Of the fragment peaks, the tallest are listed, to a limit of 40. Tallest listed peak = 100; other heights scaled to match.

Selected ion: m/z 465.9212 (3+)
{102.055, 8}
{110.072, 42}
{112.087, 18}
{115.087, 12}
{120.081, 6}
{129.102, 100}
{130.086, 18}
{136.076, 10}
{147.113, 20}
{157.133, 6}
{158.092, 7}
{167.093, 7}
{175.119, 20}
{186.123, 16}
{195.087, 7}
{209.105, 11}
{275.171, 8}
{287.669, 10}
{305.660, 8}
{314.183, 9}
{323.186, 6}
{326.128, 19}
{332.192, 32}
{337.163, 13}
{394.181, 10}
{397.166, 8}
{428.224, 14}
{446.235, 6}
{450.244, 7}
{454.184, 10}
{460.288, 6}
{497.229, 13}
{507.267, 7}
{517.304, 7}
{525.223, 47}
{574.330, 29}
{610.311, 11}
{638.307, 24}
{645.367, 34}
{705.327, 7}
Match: MGHAGAIIAGGKGGAK
Est. probability: 0.99
Theoretical neutral mass: 1394.7453 Da
Intensity explained: 78%
Bond coverage: 12 of 15
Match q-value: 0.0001
Source protein: Succinate--CoA ligase [ADP/GDP-forming] subunit alpha, mitochondrial (SUCLG1, P53597)
Position in protein: 297-312
Taxon: Homo sapiens
Peak labels:
{102.055, 8} (unknown)
{110.072, 42} (immonium H)
{112.087, 18} (unknown)
{115.087, 12} (unknown)
{120.081, 6} (unknown)
{129.102, 100} (y1-H2O)
{130.086, 18} (y1-NH3)
{136.076, 10} (unknown)
{147.113, 20} (y1)
{157.133, 6} (unknown)
{158.092, 7} (unknown)
{167.093, 7} (GH-CO internal)
{175.119, 20} (unknown)
{186.123, 16} (GK internal)
{195.087, 7} (GH internal)
{209.105, 11} (HA internal)
{275.171, 8} (y3)
{287.669, 10} (y7++)
{305.660, 8} (unknown)
{314.183, 9} (y4-H2O)
{323.186, 6} (y8++)
{326.128, 19} (b3)
{332.192, 32} (y4)
{337.163, 13} (HAGA internal)
{394.181, 10} (unknown)
{397.166, 8} (b4)
{428.224, 14} (unknown)
{446.235, 6} (unknown)
{450.244, 7} (unknown)
{454.184, 10} (b5)
{460.288, 6} (y5)
{497.229, 13} (a6)
{507.267, 7} (unknown)
{517.304, 7} (y6)
{525.223, 47} (b6)
{574.330, 29} (y7)
{610.311, 11} (a7)
{638.307, 24} (b7)
{645.367, 34} (y8)
{705.327, 7} (unknown)

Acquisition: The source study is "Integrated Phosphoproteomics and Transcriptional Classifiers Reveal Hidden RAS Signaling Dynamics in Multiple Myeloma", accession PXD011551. Species sampled: Homo sapiens. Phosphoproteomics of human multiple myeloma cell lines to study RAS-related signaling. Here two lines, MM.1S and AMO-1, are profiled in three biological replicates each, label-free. Sample conditions: health: multiple myeloma; strain: MM.1S; extract: phosphopeptide enrichment (Fe3+-IMAC). Protease used: trypsin. Instrument = Q Exactive Plus; fragmentation = HCD.